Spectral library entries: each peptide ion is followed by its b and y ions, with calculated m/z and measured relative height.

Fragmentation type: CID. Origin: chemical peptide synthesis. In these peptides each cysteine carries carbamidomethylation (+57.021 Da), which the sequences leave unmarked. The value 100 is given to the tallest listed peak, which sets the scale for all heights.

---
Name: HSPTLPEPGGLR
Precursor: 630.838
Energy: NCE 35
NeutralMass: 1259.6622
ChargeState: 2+
mz_values: [225.098,288.203,314.674,317.171,322.151,345.224,363.201,402.246,419.743,423.199,470.267,487.241,499.299,518.793,536.283,543.783,562.309,725.394,762.378,838.478,859.431,916.452,939.526,973.474,1036.579,1086.558,1123.611]
intensity_values: [29.47,0.26,0.69,0.43,0.26,0.59,1.20,0.21,0.66,0.76,0.35,0.66,19.87,17.81,11.85,1.63,13.11,38.33,10.99,3.01,0.47,0.19,2.21,0.13,100.00,0.82,6.77]
ann: ["b2","y2","y6++","b6++","b3","y3","y7++","y4","y8++","b4","y9++","b10++","y5","y10++","b5","b11++","y11++","y7","b7","y8","b8","b9","y9","b10","y10","b11","y11"]

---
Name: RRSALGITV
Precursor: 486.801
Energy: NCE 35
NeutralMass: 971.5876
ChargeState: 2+
mz_values: [219.134,236.143,292.685,313.210,321.196,332.218,377.738,389.239,400.242,428.262,471.279,502.324,573.361,584.363,641.384,660.393,754.468,816.494,855.516]
intensity_values: [33.45,4.75,12.92,6.40,22.08,1.39,47.34,8.05,3.85,100.00,10.30,1.94,2.32,21.19,6.66,3.54,10.96,3.88,2.06]
ann: ["y2","b4++","b5++","b2","b6++","y3","b7++","y4","b3","b8++","b4","y5","y6","b5","b6","y7","b7","y8","b8"]

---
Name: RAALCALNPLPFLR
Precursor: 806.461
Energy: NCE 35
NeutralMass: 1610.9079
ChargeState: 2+
mz_values: [228.146,288.203,299.183,378.713,412.267,428.756,435.734,484.261,485.298,520.816,532.324,540.803,572.297,589.329,643.334,645.408,657.374,662.863,692.892,719.405,728.411,742.461,756.419,856.504,870.461,967.514,969.588,1040.625,1080.598,1177.651,1200.656,1313.740,1324.719,1384.777,1437.803,1455.814]
intensity_values: [0.68,2.27,2.16,2.08,3.66,0.41,3.40,8.03,1.60,0.70,23.44,2.51,7.01,2.49,12.60,3.47,0.94,1.71,1.40,1.69,7.03,41.48,20.97,16.00,56.01,6.25,15.23,15.94,100.00,0.94,13.54,6.54,8.58,14.18,28.61,24.08]
ann: ["b2","y2","b3","b7++","b4","y7++","b8++","b9++","y8++","y9++","y4","b10++","b5","b11++","b6","y5","y11++","b12++","y12++","b13++","y13++","y6","b7","y7","b8","b9","y8","y9","b10","b11","y10","y11","b12","y12","b13","y13"]

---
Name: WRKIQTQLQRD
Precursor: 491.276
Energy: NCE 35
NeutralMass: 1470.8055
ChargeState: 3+
mz_values: [172.097,236.145,266.148,290.146,292.687,330.177,343.188,356.716,380.701,407.240,418.204,471.269,471.283,527.811,531.289,565.320,584.367,591.841,643.370,659.347,669.891,712.425,760.395,813.473,888.453,941.532,1001.537,1054.616,1182.674]
intensity_values: [0.15,0.43,2.31,8.79,6.86,2.60,13.61,5.38,7.06,9.22,48.39,68.16,68.16,7.00,100.00,9.01,11.18,8.26,11.49,30.98,3.30,15.56,44.65,2.71,3.32,1.24,0.30,0.30,0.07]
ann: ["b2++","b3++","y4++","y2","b4++","y5++","b2","b5++","y6++","b6++","y3","b7++","b3","b8++","y4","y9++","b4","b9++","y10++","y5","b10++","b5","y6","b6","y7","b7","y8","b8","b9"]

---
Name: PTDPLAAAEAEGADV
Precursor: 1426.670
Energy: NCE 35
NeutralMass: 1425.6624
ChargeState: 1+
mz_values: [411.187,490.214,524.271,561.251,595.309,666.346,690.294,737.383,761.331,832.368,866.425,903.405,937.463,1016.490,1066.505,1113.542,1123.527,1194.564,1228.569,1309.591,1329.617]
intensity_values: [0.38,1.03,5.01,1.11,12.26,18.10,1.51,26.25,2.60,6.52,39.67,4.56,43.51,1.38,74.66,32.25,25.59,81.10,1.28,100.00,7.24]
ann: ["b4","y5","b5","y6","b6","b7","y7","b8","y8","y9","b9","y10","b10","y11","b11","y12","b12","b13","y13","b14","y14"]